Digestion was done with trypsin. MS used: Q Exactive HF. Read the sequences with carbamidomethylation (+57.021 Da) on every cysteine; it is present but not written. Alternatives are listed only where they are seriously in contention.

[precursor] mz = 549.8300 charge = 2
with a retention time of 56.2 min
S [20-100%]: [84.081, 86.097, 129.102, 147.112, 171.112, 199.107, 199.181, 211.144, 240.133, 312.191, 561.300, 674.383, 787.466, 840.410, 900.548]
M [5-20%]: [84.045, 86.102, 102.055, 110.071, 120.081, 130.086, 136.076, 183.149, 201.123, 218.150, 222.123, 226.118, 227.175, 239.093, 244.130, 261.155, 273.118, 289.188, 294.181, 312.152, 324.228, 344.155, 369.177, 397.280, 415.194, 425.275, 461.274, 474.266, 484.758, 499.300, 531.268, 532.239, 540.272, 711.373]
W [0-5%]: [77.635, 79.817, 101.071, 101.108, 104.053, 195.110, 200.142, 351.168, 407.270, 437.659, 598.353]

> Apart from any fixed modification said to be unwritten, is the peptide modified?
Negative.

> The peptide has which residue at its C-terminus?
It is lysine (K).

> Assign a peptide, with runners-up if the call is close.
TPLIISGQAAK (99%)

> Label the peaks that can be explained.
84.045 -> immonium Q-NH3; 84.081 -> immonium K-NH3; 86.097 -> immonium L/I; 101.071 -> immonium Q; 101.108 -> immonium K; 129.102 -> y1-H2O; 130.086 -> y1-NH3; 147.112 -> y1; 171.112 -> a2; 183.149 -> internal-PL-CO; 199.107 -> b2; 199.181 -> internal-LI-CO; 201.123 -> y2-NH3; 211.144 -> internal-PL; 218.150 -> y2; 227.175 -> internal-LI; 273.118 -> internal-SGQ; 289.188 -> y3; 294.181 -> b3-H2O; 312.191 -> b3; 324.228 -> internal-PLI; 344.155 -> internal-SGQA; 397.280 -> a4; 407.270 -> b4-H2O; 425.275 -> b4; 474.266 -> y5; 499.300 -> y10(2+); 561.300 -> y6; 674.383 -> y7; 787.466 -> y8; 900.548 -> y9

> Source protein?
Protein translocase subunit SecA (secA, A0ABM5M1H7), residues 219 to 229.

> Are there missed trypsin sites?
Zero missed sites.